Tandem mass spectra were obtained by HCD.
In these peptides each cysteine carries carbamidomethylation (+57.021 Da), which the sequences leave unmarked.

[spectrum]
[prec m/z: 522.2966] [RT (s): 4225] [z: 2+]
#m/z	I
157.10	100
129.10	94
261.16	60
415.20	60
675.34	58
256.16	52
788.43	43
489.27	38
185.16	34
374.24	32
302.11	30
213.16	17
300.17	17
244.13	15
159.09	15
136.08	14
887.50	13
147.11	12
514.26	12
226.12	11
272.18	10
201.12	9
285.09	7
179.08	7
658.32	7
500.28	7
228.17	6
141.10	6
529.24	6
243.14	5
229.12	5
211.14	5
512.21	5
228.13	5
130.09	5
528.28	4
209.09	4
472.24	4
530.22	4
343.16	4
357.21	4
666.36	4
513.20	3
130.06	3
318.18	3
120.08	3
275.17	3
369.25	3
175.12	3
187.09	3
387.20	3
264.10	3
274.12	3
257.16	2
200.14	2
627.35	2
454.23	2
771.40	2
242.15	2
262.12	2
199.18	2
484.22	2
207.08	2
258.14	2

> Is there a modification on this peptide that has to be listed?
The answer is yes: carbamylation on the N-terminus.

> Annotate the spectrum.
129.10: a1; 130.09: y1-NH3; 147.11: y1; 157.10: b1; 159.09: immonium W; 185.16: int. VL-CO; 200.14: int. IN-CO; 201.12: int. DI-CO; 213.16: int. VL; 228.13: int. IN; 228.17: a2; 229.12: int. DI; 243.14: y2-H2O; 244.13: y2-NH3; 256.16: b2; 261.16: y2; 272.18: int. LW-CO; 274.12: int. WD-CO; 300.17: int. LW; 302.11: int. WD; 343.16: int. DIN; 357.21: y3-NH3; 369.25: b3; 374.24: y3; 415.20: int. LWD; 472.24: y4-NH3; 489.27: y4; 514.26: int. VLWD; 528.28: int. LWDI; 529.24: int. WDIN; 658.32: y5-NH3; 675.34: y5; 771.40: y6-NH3; 788.43: y6; 887.50: y7

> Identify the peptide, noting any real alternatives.
(+43.01)-LVLWDINK - firm

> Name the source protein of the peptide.
17-beta-hydroxysteroid dehydrogenase 13 (HSD17B13, Q7Z5P4), residues 63 to 70; number of other genes with the same peptide: 2.

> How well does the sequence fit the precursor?
That is an error of -2.4 ppm, since the calculated m/z is 522.2978.